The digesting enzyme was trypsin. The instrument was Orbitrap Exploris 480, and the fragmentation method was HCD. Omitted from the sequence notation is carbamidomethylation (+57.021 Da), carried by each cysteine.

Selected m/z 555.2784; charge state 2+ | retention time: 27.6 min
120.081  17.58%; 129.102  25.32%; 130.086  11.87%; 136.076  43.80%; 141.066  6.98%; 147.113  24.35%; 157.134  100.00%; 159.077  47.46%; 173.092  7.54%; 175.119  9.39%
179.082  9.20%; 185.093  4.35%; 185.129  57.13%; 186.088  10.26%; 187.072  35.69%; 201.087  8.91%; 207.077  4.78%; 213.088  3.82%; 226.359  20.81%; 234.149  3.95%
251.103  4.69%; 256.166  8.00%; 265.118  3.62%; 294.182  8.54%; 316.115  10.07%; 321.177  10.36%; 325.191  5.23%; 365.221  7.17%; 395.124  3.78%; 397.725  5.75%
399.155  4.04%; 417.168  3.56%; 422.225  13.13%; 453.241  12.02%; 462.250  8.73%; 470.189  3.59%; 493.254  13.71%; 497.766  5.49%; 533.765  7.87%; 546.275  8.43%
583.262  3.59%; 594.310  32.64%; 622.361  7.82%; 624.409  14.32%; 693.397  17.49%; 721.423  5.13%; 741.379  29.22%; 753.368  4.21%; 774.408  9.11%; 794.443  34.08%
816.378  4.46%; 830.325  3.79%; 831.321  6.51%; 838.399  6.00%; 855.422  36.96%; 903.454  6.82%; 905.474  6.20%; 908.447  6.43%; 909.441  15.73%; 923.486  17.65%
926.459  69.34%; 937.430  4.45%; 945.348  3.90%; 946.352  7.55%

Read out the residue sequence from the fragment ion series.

In neutral form, the 2+ precursor at m/z 555.2784 has a mass of 1108.542 Da.

The y-ion series, read from the C-terminus, with a start of 19.018 (water plus a proton):
y1 147.113: +128.095 = K
y2 294.182: +147.069 = F
y3 365.221: +71.039 = A
y5 622.361: +257.140 = a gap that could be E + K, or R + T
y6 693.397: +71.036 = A
y7 794.443: +101.046 = T
y8 923.486: +129.043 = E
Delta (MH+ - last y): 186.06 = a gap that could be W, or A + D, or E + G

Take a proton (1.007) as the start and read the b series from the N-terminus:
b(n) 187.072: +186.065 = a gap that could be W, or A + D, or E + G
b(n) 316.115: +129.043 = E
b(n) 417.168: +101.053 = T
b(n) 816.378: +399.210 = an open gap
Beyond the last b ion, up to the whole peptide (MH+, less water): 275.16 = a gap that could be F + K

Result: <gap 186.065>ETA<gap 257.140>AFK, incomplete where a mass is shown.

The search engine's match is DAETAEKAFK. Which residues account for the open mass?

186.065 = DA (calculated 186.064)
257.140 = EK (calculated 257.138)
Its calculated mass is 1108.540 Da, and the precursor gives 1108.542.

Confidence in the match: 0.99
Annotated peaks: 120.081 immonium F | 129.102 y1-H2O | 130.086 y1-NH3 | 147.113 y1 | 159.077 a2 | 187.072 b2 | 294.182 y2 | 316.115 b3 | 365.221 y3 | 397.725 y7++ | 399.155 b4-H2O | 417.168 b4 | 453.241 y8-H2O++ | 462.250 y8++ | 470.189 b5-H2O | 497.766 y9++ | 546.275 prec-H2O++ | 622.361 y5 | 693.397 y6 | 794.443 y7 | 816.378 b8 | 905.474 y8-H2O | 923.486 y8